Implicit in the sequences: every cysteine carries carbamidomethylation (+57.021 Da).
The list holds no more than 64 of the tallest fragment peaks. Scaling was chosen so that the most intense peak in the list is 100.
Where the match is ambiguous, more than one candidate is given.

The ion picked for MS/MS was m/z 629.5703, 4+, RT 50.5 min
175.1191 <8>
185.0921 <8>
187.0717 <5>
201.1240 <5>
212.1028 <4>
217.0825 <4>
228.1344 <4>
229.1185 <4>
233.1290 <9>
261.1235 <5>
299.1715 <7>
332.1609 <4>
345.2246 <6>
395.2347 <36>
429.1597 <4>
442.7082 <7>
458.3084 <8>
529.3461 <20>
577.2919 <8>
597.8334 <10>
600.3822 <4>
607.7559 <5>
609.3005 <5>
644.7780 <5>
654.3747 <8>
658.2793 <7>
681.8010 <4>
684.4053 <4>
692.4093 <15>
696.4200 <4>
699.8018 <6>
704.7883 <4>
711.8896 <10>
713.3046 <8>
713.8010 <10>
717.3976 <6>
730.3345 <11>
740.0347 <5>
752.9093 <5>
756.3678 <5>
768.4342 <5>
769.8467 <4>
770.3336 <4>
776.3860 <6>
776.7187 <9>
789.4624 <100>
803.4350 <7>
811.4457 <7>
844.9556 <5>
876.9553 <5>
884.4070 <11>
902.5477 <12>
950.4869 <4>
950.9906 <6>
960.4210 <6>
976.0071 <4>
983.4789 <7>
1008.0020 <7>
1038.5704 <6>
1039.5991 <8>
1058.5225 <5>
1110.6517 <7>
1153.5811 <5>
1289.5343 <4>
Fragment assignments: 175.1191 y1 +R, 345.2246 y3 +LG, 458.3084 y4 +L, 529.3461 y5 +A, 692.4093 y6 +Y, 789.4624 y7 +P, 395.2347 y7^2+, 902.5477 y8 +L, 1039.5991 y9 +H, 1110.6517 y10 +A, 717.3976 y12^2+ +HW, 752.9093 y13^2+ +A, 803.4350 y14^2+ +T, 876.9553 y15^2+ +M(+15.99), 950.4869 y16^2+ +F, 1008.0020 y17^2+ +D, 1058.5225 y18^2+ +T, 299.1715 b3 +AVQ, 844.9556 y15-CH4SO^2+, 976.0071 y17-CH4SO^2+, 217.0825 int TD, 228.1344 int VQ, 233.1290 int PY-CO, 261.1235 int PY, 332.1609 int PYA, 950.9906 y16^2+ isotope
Proposed peptide: AVQTTDFM(+15.99)TAHWAHLPYALLGR
Confidence: 0.99
Elemental formula: C115H171N31O31S; Explained intensity: 57%; Bond coverage: 17 of 21; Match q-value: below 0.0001
Probably mixed in: M(+15.99)IFHANPGVIDLGVNIDHVATLR (4+), giving 696.4200 y6, 730.3345 b6, 811.4457 y7, 884.4070 b8, 983.4789 b9, 1038.5704 y9

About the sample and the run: The sample under study is from Cupriavidus necator H16. Sample details: strain: H16 (DSM 428); genome: GCA_000009285.2; material: whole cells; setting: chemostat steady state; medium: minimal medium, ammonium limitation (fructose carbon source); dilution rate: 0.25 per hour. The proteins underwent trypsin digestion. Instrument: Q Exactive HF (fragmentation by HCD).